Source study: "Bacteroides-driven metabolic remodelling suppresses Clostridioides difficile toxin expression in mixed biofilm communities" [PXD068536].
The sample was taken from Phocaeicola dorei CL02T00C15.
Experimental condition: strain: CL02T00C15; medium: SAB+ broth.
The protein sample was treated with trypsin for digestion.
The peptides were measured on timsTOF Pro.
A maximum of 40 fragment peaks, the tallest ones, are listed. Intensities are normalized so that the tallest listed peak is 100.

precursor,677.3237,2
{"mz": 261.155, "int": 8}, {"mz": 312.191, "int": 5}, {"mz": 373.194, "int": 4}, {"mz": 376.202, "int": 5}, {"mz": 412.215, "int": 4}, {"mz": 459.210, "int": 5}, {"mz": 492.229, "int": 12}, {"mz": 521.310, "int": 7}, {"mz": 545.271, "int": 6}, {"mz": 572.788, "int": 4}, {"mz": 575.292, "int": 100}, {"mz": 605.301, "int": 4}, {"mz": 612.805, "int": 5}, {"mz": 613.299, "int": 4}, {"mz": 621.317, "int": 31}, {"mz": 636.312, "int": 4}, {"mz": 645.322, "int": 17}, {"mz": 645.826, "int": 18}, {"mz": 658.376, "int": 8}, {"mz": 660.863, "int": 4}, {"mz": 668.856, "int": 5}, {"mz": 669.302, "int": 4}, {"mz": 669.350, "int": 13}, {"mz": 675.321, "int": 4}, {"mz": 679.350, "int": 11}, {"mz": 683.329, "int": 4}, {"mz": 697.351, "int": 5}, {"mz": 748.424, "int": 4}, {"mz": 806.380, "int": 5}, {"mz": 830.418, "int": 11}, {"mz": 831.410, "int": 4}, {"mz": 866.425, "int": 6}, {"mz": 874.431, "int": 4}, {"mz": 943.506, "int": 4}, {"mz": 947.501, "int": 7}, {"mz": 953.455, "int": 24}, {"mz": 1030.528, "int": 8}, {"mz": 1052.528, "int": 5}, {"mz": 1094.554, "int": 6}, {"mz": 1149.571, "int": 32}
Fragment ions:
* 492.229 = y4
* 866.425 = y7
* 953.455 = y8
* 1052.528 = y9
* 1149.571 = y10
* 575.292 = y10²⁺
* 645.322 = parent-CH4SO²⁺
* 459.210 = int. LSEE
* 545.271 = int. PVSNF
* 645.826 = parent-CH4SO²⁺ isotope
Shortlist:
- GM(ox)PVSNFLSEEK [fairly confident]
Elemental formula: C58H92N14O21S | Monoisotopic mass: 1352.6282 Da | Error: +3.4 ppm | Bonds covered: 5 of 11 | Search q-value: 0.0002 | From protein: Malate dehydrogenase (mdh, A0A412Z0P5) | Position in protein: 192-203 | Order taken from the database: G1-M2, N6-L8, S9-K12
Apparently also in the isolation window: LPNSLGDHIFNK (2+), giving y2 261.155, y4 521.310, b7 697.351, y7 830.418, y9 1030.528, b10 1094.554